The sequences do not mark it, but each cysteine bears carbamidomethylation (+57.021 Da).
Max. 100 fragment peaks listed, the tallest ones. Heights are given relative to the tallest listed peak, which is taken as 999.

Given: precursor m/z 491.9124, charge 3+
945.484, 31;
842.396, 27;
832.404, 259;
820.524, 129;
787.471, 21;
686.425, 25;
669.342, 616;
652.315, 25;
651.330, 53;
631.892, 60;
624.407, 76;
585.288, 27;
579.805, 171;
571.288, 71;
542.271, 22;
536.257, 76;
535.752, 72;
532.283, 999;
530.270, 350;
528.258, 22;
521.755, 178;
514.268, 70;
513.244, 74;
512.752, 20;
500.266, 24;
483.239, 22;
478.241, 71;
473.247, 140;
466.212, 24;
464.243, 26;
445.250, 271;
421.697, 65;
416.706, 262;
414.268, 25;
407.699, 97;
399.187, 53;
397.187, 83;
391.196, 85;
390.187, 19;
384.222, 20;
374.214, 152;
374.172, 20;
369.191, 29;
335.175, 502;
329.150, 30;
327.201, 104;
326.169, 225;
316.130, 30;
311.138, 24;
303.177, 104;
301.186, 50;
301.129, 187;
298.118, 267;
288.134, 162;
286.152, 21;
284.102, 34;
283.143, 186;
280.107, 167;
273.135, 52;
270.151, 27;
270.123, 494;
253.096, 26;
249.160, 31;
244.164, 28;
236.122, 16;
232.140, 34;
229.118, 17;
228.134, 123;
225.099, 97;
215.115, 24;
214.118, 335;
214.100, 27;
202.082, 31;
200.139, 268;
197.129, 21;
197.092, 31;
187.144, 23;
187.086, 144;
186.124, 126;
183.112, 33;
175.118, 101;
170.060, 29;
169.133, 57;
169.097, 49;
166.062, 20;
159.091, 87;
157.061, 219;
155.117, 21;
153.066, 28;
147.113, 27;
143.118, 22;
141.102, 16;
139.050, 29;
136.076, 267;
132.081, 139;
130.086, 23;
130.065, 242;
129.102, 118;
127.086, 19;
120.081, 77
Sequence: EWVNLYHSAAAGR [99%]
Mods: none
Monoisotopic mass: 1472.7161 Da
Mass error: -0.5 ppm
Intensity explained: 66%
From protein: CCR4-NOT transcription complex subunit 1 (CNOT1, A5YKK6)
Protein positions: 1858-1870
Order taken from the database: E1-W2
Matched peaks: 532.283 y6 | 669.342 y7 | 335.175 y7^2 | 530.270 y10^2 | 214.118 internal VN | 445.250 y5 | 200.139 internal NL-CO | 136.076 immonium Y | 298.118 b2-H2O | 416.706 y8^2 | 832.404 y8 | 326.169 y7-H2O^2 | 301.129 internal YH | 521.755 y10-NH3^2 | 579.805 y11^2 | 288.134 a2 | 374.214 y4 | 473.247 y9^2 | 186.124 internal VN-CO | 228.134 internal NL | 327.201 internal VNL | 303.177 y3 | 175.118 y1 | 225.099 internal HS | 407.699 y8-H2O^2 | 159.091 immonium W | 391.196 internal NLY | 397.187 b3-H2O | 571.288 y11-NH3^2 | 514.268 y6-H2O | 651.330 y7-H2O | 273.135 internal YH-CO | 232.140 y2 | 945.484 y9 | 316.130 b2 | 464.243 y9-H2O^2 | 652.315 y7-NH3 | 215.115 y2-NH3 | 528.258 internal NLYH | 286.152 y3-NH3

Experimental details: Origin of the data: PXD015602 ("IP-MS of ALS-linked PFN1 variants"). The sample was prepared from Homo sapiens. Recorded for this sample: extract: immunoprecipitation of PFN1. The proteins underwent trypsin digestion. The mass spectrometer used was Q Exactive, with HCD as the fragmentation method.